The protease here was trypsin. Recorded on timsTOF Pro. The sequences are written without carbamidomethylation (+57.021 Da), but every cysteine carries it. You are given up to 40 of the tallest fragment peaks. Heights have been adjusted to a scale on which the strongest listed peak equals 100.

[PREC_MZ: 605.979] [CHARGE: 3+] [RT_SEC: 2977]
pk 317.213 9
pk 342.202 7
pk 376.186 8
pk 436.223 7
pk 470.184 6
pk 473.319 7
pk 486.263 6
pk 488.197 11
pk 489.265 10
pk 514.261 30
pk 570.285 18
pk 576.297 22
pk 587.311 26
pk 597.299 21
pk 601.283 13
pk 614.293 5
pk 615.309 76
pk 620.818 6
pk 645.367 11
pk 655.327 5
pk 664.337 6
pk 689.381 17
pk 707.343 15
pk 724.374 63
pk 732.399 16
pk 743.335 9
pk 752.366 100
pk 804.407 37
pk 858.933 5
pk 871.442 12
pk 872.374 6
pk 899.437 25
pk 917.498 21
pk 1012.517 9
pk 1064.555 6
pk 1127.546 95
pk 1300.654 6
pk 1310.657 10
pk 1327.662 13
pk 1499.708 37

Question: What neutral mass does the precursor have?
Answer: 1814.915 Da; that is (m/z − 1.00728) times 3.

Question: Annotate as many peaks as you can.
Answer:
m/z 489.265: y5
m/z 576.297: y6
m/z 689.381: y7
m/z 804.407: y8
m/z 917.498: y9
m/z 1064.555: y10
m/z 514.261: b4
m/z 615.309: b5
m/z 752.366: b6
m/z 899.437: b7
m/z 1012.517: b8
m/z 1127.546: b9
m/z 620.818: b10++
m/z 1327.662: b11
m/z 664.337: b11++
m/z 1499.708: b13
m/z 597.299: b5-H2O
m/z 655.327: b11-H2O++
m/z 486.263: a4
m/z 587.311: a5
m/z 724.374: a6
m/z 871.442: a7
m/z 342.202: internal IDL
m/z 376.186: internal FID

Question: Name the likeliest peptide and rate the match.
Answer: RVEETHFIDLSGDIGK - 99%

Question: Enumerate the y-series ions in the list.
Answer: y5, y6, y7, y8, y9 and y10.